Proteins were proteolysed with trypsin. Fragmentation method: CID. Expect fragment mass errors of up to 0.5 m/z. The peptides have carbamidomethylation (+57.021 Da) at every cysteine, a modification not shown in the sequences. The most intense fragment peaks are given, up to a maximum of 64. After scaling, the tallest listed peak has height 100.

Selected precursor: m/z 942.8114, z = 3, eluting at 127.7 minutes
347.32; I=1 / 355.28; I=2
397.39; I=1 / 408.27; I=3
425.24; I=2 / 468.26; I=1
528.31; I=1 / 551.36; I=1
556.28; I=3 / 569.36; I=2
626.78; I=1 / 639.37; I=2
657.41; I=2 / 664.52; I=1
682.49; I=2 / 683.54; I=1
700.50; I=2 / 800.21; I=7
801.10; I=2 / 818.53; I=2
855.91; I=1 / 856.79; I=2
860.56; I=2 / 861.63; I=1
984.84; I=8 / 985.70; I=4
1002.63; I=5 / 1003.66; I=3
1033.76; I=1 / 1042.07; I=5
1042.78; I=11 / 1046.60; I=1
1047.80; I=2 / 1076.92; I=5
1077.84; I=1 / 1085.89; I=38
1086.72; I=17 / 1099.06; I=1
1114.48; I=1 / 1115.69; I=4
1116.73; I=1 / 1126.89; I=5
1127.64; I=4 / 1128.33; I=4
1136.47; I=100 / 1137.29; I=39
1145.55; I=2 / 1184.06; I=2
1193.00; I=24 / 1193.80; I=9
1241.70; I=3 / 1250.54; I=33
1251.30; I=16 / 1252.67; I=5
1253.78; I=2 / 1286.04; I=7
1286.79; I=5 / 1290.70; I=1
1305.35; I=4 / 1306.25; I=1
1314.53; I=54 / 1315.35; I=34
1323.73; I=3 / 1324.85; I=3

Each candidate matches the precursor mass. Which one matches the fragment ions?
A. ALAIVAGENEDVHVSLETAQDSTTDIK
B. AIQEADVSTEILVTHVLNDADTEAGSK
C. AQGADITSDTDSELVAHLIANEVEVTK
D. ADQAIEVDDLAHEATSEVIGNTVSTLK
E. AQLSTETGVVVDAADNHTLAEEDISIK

Result: C, AQGADITSDTDSELVAHLIANEVEVTK. For the b and y ions, the match counts are 4 for A, 1 for B, 19 for C, 1 for D and 6 for E.

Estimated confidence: 0.99
What each peak is:
b6: 556.28
y7: 818.53
y18²⁺: 984.84
y9: 1002.63
y9 13C: 1003.66
y19²⁺: 1042.07
y20²⁺: 1085.89
y10: 1115.69
y10 13C: 1116.73
y21²⁺: 1136.47
b12-NH3: 1145.55
y22²⁺: 1193.00
y23²⁺: 1250.54
y11: 1252.67
y11 13C: 1253.78
y24²⁺: 1286.04
y25-H2O²⁺: 1305.35
y25²⁺: 1314.53
y12: 1323.73
y12 13C: 1324.85